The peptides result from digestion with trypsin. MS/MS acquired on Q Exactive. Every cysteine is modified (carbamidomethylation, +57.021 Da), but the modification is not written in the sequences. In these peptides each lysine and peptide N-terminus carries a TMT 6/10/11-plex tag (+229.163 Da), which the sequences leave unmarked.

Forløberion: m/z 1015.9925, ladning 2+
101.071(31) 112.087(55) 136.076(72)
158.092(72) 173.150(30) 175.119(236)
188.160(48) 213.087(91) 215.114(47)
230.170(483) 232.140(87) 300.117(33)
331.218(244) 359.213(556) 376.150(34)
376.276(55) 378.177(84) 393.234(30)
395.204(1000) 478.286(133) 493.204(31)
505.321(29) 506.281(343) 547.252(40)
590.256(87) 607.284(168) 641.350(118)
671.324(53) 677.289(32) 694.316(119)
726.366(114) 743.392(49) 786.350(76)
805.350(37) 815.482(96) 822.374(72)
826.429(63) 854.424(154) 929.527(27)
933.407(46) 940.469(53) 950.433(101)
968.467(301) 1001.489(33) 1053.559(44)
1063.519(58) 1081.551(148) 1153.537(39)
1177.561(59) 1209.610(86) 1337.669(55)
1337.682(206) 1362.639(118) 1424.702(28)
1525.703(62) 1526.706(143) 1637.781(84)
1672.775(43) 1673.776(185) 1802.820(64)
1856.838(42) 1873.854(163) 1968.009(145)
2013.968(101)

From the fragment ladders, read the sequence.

The precursor has m/z 1015.9925 and charge 2+, which gives a neutral mass of 2029.970 Da.

y ladder (C-terminus first), start = water + proton (19.018):
y1 175.119: +156.101 = R
y2 232.140: +57.021 = G
y3 395.204: +163.064 = Y
y5 607.284: +212.080 = tentatively D + P, order unknown
y6 694.316: +87.032 = S
y7 822.374: +128.058 = Q
y8 950.433: +128.059 = Q
y9 1063.519: +113.086 = L/I
y10 1177.561: +114.042 = N
y12 1362.639: +185.078 = tentatively A + N, or G + Q, order unknown
y13 1525.703: +163.064 = Y
y14 1672.775: +147.072 = F
The gap from the last y ion to the whole peptide (MH+) is 358.20, which corresponds to E with the terminal +229.16

b ladder from the N-terminus, baseline proton = 1.007:
b1 359.213: +358.206 = E with the terminal +229.16
b2 506.281: +147.068 = F
b4 726.366: +220.085 = tentatively G + Y, order unknown
b5 854.424: +128.058 = Q
b6 968.467: +114.043 = N
b7 1081.551: +113.084 = L/I
b8 1209.610: +128.059 = Q
b9 1337.669: +128.059 = Q
b10 1424.702: +87.033 = S

b 726.366 plus y 1362.639 differs from the neutral mass plus two protons by 57.02 = G

Putting the steps together: EFYGQNLQQS(212.080 Da)YGR. This is not a full sequence. L is written for L/I.

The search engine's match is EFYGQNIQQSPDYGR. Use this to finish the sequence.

PD weighs 212.080, for the gap of 212.080.
Total: 2029.970 Da calculated, 2029.970 Da from the precursor.

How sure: confident
Fragment matches:
| m/z | ion |
|---|---|
| 395.204 | y(3) |
| 359.213 | b(1) |
| 230.170 | intact tag |
| 506.281 | b(2) |
| 968.467 | b(6) |
| 331.218 | a(1) |
| 175.119 | y(1) |
| 607.284 | y(5) |
| 854.424 | b(5) |
| 1081.551 | b(7) |
| 478.286 | a(2) |
| 694.316 | y(6) |
| 1362.639 | y(12) |
| 641.350 | a(3) |
| 726.366 | b(4) |
| 950.433 | y(8) |
| 213.087 | int(PD) |
| 232.140 | y(2) |
| 590.256 | y(5)-NH3 |
| 1209.610 | b(8) |
| 378.177 | y(3)-NH3 |
| 158.092 | y(1)-NH3 |
| 822.374 | y(7) |
| 136.076 | imm(Y) |
| 826.429 | a(5) |
| 1525.703 | y(13) |
| 1177.561 | y(10) |
| 1063.519 | y(9) |
| 112.087 | imm(R-NH3) |
| 1337.669 | b(9) |
| 940.469 | a(6) |
| 215.114 | y(2)-NH3 |
| 933.407 | y(8)-NH3 |
| 1053.559 | a(7) |
| 1672.775 | y(14) |
| 805.350 | y(7)-NH3 |
| 376.150 | int(PDY) |
| 300.117 | int(SPD) |
| 677.289 | y(6)-NH3 |
| 101.071 | imm(Q) |
| 493.204 | y(4)-NH3 |
| 1424.702 | b(10) |